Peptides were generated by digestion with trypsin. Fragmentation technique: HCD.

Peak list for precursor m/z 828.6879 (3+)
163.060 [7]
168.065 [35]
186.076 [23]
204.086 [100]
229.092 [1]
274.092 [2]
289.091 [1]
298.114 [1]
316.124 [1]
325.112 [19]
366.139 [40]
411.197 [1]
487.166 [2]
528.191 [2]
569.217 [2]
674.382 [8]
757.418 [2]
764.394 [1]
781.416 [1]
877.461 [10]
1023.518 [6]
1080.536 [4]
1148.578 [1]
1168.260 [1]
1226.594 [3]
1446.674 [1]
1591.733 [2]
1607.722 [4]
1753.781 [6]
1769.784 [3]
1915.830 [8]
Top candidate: not identified
Measured neutral mass: 2483.042 Da